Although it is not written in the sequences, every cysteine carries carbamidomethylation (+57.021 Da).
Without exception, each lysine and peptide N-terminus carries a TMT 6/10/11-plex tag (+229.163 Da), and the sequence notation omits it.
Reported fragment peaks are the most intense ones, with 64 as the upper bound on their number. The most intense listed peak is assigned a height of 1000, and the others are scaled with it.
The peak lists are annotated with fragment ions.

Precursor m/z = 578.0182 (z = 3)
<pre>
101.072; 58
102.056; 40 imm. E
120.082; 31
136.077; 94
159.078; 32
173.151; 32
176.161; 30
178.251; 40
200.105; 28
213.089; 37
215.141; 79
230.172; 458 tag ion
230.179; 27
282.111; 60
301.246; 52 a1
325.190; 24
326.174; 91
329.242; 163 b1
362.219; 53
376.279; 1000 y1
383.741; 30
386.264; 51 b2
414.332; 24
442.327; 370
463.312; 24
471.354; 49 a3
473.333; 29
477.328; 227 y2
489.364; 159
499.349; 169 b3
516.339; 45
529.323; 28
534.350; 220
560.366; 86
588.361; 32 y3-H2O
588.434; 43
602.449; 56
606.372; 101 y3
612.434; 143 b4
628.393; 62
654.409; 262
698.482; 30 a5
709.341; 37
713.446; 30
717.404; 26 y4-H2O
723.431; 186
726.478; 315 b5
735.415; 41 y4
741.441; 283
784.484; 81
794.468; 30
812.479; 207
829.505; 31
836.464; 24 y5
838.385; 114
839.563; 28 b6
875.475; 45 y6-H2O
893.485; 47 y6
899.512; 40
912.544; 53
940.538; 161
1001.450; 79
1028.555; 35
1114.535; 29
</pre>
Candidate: VGLLNIGTEETK
Probability correct: 99%
Not ruled out: none close
Modified residues: only the fixed ones | Elemental formula: C71[13C]8H136N16[15N]2O24 | Theoretical neutral mass: 1731.0184 Da | Precursor mass error: +8.3 ppm | Matched intensity: 46% | Bond coverage: 11 of 11 | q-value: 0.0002 | From protein: Phosphate acyltransferase (plsX, B8FRS7) | Protein's organism: Desulfitobacterium hafniense | Residues the ladder does not order: none

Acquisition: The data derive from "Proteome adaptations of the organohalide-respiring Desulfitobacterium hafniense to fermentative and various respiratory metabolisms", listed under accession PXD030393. Derived from Desulfitobacterium hafniense DCB-2. Sample conditions: strain: DCB-2; material: cells; extract: OFF-Gel peptide fraction; fraction: 01. The peptides result from digestion with trypsin. MS2 spectra: HCD, acquired on Orbitrap Fusion Lumos.